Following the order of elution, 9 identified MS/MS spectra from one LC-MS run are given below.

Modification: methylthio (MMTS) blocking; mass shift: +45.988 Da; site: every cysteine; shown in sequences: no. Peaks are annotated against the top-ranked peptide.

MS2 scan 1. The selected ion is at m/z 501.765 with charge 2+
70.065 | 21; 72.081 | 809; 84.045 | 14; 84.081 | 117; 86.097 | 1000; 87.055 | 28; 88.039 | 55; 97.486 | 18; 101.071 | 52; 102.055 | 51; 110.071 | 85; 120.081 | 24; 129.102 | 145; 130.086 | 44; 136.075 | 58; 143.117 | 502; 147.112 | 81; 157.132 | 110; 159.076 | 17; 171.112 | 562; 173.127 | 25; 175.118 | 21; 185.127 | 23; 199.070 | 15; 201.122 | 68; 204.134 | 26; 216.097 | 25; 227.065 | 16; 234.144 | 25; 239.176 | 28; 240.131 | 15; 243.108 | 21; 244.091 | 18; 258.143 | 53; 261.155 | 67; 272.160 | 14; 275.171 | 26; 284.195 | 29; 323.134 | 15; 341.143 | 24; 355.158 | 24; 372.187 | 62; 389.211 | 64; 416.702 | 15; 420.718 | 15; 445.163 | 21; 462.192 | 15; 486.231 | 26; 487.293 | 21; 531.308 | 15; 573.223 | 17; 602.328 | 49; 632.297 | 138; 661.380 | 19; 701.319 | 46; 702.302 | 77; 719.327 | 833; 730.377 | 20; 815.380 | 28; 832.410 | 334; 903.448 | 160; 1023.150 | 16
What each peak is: 147.112 = y1+ +K | 275.171 = y2+ +Q | 389.211 = y3+ +N | 632.297 = y5+ +EN | 719.327 = y6+ +S | 832.410 = y7+ +I | 903.448 = y8+ +A | 171.112 = b2+ +VA | 284.195 = b3+ +I | 129.102 = y1-H2O+ | 130.086 = y1-NH3+ | 258.143 = y2-NH3+ | 372.187 = y3-NH3+ | 486.231 = y4-NH3+ | 701.319 = y6-H2O+ | 702.302 = y6-NH3+ | 815.380 = y7-NH3+ | 143.117 = a2+ | 157.132 = int. AI-CO | 173.127 = int. IS-CO | 185.127 = int. AI | 201.122 = int. IS | 216.097 = int. EN-CO | 243.108 = int. NQ | 244.091 = int. EN | 272.160 = int. AIS | 445.163 = int. SENN | 72.081 = imm V | 84.045 = imm E-H2O | 84.081 = imm K-NH3 | 86.097 = imm L/I | 87.055 = imm N | 101.071 = imm Q | 102.055 = imm E
Peptide call: VAISENNQK
How sure: 99%
Elemental formula: C41H71N13O16
Explained intensity: 88%
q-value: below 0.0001
Observed mass: 1001.515 Da
Stretches of unproven order: E5-N6

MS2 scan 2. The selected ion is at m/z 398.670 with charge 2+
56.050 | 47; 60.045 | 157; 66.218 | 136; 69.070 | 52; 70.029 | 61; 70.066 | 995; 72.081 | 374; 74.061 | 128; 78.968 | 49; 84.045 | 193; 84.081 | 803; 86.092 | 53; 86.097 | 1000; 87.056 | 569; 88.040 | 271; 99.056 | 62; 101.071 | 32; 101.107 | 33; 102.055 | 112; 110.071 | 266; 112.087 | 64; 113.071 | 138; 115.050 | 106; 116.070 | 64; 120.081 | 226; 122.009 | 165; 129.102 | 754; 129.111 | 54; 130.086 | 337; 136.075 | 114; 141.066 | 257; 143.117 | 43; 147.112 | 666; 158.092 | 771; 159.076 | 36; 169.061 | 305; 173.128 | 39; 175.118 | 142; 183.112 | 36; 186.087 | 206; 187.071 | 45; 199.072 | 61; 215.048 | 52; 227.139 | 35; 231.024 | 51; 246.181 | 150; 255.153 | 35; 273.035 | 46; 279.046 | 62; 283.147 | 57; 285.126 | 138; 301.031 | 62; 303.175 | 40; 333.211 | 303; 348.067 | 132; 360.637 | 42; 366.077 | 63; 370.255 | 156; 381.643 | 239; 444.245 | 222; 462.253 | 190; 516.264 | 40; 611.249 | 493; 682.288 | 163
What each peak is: 147.112 = y1+ +K | 246.181 = y2+ +V | 333.211 = y3+ +S | 462.253 = y4+ +E | 611.249 = y5+ +C | 682.288 = y6+ +A | 186.087 = b2+ +NA | 129.102 = y1-H2O+ | 130.086 = y1-NH3+ | 444.245 = y4-H2O+ | 169.061 = b2-NH3+ | 87.056 = a1+ | 158.092 = a2+ | 348.067 = int. CES-H2O | 366.077 = int. CES | 60.045 = imm S | 72.081 = imm V | 84.045 = imm E-H2O | 84.081 = imm K-NH3 | 101.107 = imm K | 102.055 = imm E
Peptide call: NACESVK
How sure: 99%
Elemental formula: C30H53N9O12S2
Explained intensity: 55%
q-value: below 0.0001
Observed mass: 795.325 Da
Stretches of unproven order: none

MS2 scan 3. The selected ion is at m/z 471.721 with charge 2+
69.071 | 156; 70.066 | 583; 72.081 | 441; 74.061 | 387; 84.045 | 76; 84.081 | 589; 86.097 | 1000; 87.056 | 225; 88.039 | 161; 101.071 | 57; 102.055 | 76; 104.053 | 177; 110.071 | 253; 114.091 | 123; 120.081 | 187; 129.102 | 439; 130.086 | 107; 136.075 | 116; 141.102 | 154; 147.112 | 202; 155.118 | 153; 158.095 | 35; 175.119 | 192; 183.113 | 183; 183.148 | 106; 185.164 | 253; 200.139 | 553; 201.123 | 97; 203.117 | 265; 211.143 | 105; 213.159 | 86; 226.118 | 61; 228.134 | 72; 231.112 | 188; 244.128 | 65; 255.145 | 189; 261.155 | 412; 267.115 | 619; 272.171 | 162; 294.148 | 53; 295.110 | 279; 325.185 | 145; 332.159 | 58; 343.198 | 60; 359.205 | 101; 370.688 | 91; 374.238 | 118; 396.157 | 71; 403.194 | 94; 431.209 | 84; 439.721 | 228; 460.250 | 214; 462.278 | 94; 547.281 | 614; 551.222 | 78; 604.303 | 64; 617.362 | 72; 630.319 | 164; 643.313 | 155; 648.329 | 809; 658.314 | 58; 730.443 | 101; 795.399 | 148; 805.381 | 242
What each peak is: 175.119 = y1+ +R | 272.171 = y2+ +P | 359.205 = y3+ +S | 460.250 = y4+ +T | 547.281 = y5+ +S | 648.329 = y6+ +T | 795.399 = y7+ +F | 295.110 = b2+ +M(ox)F | 396.157 = b3+ +T | 255.145 = y2-NH3+ | 630.319 = y6-H2O+ | 231.112 = b2-CH4SO+ | 332.159 = b3-CH4SO+ | 267.115 = a2+ | 439.721 = precursor-CH4SO++ | 70.066 = imm P | 74.061 = imm T | 104.053 = imm M | 120.081 = imm F
Peptide call: M(ox)FTSTSPR
How sure: 99%
Elemental formula: C39H63N11O14S
Explained intensity: 40%
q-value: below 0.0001
Observed mass: 941.427 Da
Stretches of unproven order: none

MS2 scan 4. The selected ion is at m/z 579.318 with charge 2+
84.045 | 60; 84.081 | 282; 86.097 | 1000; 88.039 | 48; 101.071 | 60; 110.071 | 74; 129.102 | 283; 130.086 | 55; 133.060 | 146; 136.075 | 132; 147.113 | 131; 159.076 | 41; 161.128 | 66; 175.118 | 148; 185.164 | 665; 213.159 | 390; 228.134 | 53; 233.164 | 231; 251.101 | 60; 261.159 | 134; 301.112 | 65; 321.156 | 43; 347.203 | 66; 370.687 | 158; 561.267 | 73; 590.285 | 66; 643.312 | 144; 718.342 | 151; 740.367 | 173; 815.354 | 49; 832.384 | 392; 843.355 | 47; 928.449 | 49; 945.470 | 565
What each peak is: 175.118 = y1+ +R | 347.203 = y3+ +TA | 590.285 = y5+ +NE | 718.342 = y6+ +Q | 832.384 = y7+ +N | 945.470 = y8+ +I | 213.159 = b2+ +IV | 815.354 = y7-NH3+ | 928.449 = y8-NH3+ | 185.164 = a2+ | 228.134 = int. IN | 84.045 = imm E-H2O | 86.097 = imm L/I | 101.071 = imm Q
Peptide call: IVINQNETAR
How sure: 99%
Elemental formula: C48H84N16O17
Explained intensity: 61%
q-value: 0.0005
Observed mass: 1156.621 Da
Stretches of unproven order: I1-V2, N6-E7, T8-A9

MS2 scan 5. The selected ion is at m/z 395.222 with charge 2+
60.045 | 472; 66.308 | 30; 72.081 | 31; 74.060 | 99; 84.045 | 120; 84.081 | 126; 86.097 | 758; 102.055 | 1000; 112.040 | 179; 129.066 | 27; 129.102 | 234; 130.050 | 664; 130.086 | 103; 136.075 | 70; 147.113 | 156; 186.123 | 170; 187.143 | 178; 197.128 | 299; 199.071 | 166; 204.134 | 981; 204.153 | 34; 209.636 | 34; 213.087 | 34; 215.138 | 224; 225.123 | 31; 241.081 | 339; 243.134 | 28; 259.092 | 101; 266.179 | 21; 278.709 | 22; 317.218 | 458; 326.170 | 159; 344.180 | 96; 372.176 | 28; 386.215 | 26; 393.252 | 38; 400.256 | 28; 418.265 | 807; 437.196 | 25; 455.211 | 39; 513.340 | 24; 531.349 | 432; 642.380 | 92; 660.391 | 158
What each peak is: 147.113 = y1+ +K | 204.134 = y2+ +G | 317.218 = y3+ +L | 418.265 = y4+ +T | 209.636 = y4++ | 531.349 = y5+ +I | 266.179 = y5++ | 660.391 = y6+ +E | 130.050 = b1+ +(ac)-S | 259.092 = b2+ +E | 372.176 = b3+ +I | 129.102 = y1-H2O+ | 130.086 = y1-NH3+ | 186.123 = y2-H2O+ | 400.256 = y4-H2O+ | 513.340 = y5-H2O+ | 642.380 = y6-H2O+ | 241.081 = b2-H2O+ | 455.211 = b4-H2O+ | 102.055 = a1+ | 344.180 = a3+ | 386.215 = precursor-H2O++ | 187.143 = int. IT-CO | 197.128 = int. IT-H2O | 215.138 = int. IT | 225.123 = int. EI-H2O | 243.134 = int. EI | 60.045 = imm S | 74.060 = imm T | 84.045 = imm E-H2O | 84.081 = imm K-NH3 | 86.097 = imm L/I
Peptide call: (ac)-SEITLGK
How sure: 99%
Elemental formula: C34H60N8O13
Explained intensity: 91%
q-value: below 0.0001
Observed mass: 788.429 Da
Stretches of unproven order: none

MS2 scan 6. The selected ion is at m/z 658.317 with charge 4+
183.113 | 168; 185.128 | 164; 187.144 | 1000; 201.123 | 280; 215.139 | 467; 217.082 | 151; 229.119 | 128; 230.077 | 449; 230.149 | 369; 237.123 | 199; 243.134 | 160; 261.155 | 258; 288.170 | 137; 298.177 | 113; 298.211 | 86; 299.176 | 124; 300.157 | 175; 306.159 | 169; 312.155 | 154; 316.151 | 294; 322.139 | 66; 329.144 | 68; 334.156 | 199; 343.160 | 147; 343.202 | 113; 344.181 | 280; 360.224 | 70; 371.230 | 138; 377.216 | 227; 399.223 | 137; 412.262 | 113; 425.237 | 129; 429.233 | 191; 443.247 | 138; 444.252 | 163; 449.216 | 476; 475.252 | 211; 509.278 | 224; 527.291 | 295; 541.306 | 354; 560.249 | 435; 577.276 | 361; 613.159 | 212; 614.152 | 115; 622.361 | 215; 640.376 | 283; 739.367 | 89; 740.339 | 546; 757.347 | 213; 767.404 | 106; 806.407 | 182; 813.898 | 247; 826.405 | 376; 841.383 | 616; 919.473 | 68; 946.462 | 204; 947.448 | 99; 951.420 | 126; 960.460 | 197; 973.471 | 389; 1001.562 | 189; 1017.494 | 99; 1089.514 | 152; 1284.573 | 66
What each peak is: 449.216 = y4+ | 577.276 = y5+ +Q | 740.339 = y6+ +Y | 841.383 = y7+ +T | 230.149 = b2+ +TK | 377.216 = b3+ +F | 757.347 = b13++ | 813.898 = b14++ +L | 560.249 = y5-NH3+
Peptide call: TKFWIESEGPHSNLYTYQGNMK
How sure: 90%
Elemental formula: C119H172N30O36S
Explained intensity: 24%
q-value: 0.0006
Observed mass: 2629.239 Da
Stretches of unproven order: T1-K2, W4-N13, G19-K22

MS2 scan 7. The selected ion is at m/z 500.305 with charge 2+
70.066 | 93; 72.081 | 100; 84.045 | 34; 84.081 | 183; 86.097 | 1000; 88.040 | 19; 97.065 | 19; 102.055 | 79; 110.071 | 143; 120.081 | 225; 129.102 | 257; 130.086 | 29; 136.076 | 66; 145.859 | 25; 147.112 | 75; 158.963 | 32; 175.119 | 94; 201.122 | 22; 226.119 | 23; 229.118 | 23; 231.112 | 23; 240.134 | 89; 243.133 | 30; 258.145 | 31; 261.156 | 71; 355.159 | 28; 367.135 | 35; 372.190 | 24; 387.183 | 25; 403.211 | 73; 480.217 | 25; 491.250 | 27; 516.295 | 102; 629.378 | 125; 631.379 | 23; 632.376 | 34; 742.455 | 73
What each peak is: 175.119 = y1+ +R | 403.211 = y3+ +PM | 516.295 = y4+ +L | 629.378 = y5+ +I | 742.455 = y6+ +L | 258.145 = b3+ +GSL | 240.134 = b3-H2O+ | 201.122 = int. SL | 70.066 = imm P | 86.097 = imm L/I
Peptide call: GSLLILPMR
How sure: 99%
Elemental formula: C45H82N12O11S
Explained intensity: 50%
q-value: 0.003
Observed mass: 998.595 Da
Stretches of unproven order: G1-L3, P7-M8

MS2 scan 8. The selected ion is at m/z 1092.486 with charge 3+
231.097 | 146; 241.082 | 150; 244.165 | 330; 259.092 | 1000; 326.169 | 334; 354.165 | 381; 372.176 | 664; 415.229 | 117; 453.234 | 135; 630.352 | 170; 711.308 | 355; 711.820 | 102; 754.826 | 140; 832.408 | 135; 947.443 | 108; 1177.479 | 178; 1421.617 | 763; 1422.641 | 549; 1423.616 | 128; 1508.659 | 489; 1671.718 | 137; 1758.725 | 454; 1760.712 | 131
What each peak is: 244.165 = y2+ +PK | 415.229 = y4+ +GN | 630.352 = y6+ +SK | 832.408 = y8+ +SD | 947.443 = y9+ +D | 1421.617 = y13+ | 711.308 = y13++ | 1508.659 = y14+ +S | 754.826 = y14++ | 1671.718 = y15+ +Y | 1758.725 = y16+ +S | 259.092 = b2+ +EE | 372.176 = b3+ +I | 1177.479 = b10+ | 241.082 = b2-H2O+ | 354.165 = b3-H2O+ | 453.234 = b4-H2O+ | 231.097 = a2+
Peptide call: EEIVENSFNDNLLSYSPFDDDSDSKGNPK
How sure: 90%
Elemental formula: C140H207N35O56
Explained intensity: 82%
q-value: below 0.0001
Observed mass: 3274.436 Da
Stretches of unproven order: V4-D10, N11-L13, P17-D20, S22-D23, S24-K25, G26-N27, P28-K29

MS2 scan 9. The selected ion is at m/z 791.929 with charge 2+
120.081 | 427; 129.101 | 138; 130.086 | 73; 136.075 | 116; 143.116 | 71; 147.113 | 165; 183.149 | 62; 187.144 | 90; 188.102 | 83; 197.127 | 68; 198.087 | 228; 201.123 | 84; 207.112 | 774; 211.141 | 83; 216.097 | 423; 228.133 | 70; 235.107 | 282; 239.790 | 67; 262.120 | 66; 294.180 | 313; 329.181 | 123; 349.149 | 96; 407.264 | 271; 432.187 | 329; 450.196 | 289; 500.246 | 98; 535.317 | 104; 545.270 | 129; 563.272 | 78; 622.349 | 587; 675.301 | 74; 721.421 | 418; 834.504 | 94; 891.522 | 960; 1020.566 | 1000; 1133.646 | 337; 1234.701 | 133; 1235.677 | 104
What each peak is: 147.113 = y1+ +K | 294.180 = y2+ +F | 407.264 = y3+ +I | 535.317 = y4+ +Q | 622.349 = y5+ +S | 721.421 = y6+ +V | 834.504 = y7+ +L | 891.522 = y8+ +G | 1020.566 = y9+ +E | 1133.646 = y10+ +L | 1234.701 = y11+ +T | 235.107 = b2+ +SF | 349.149 = b3+ +N | 450.196 = b4+ +T | 563.272 = b5+ +L | 129.101 = y1-H2O+ | 130.086 = y1-NH3+ | 432.187 = b4-H2O+ | 545.270 = b5-H2O+ | 675.301 = b6-NH3+ | 207.112 = a2+ | 188.102 = int. NT-CO | 198.087 = int. NT-H2O | 216.097 = int. NT | 262.120 = int. FN | 329.181 = int. NTL | 120.081 = imm F
Peptide call: SFNTLEGLVSQIFK
How sure: 99%
Elemental formula: C73H115N17O22
Explained intensity: 90%
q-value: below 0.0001
Observed mass: 1581.843 Da
Stretches of unproven order: S1-F2

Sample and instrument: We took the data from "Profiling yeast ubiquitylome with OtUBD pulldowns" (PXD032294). The sample was taken from Saccharomyces cerevisiae. Sample details: material: whole cell lysate, affinity pulldown eluate; medium: YPD; time: mid-exponential phase. Proteolysis was carried out with trypsin. Source instrument: Q Exactive.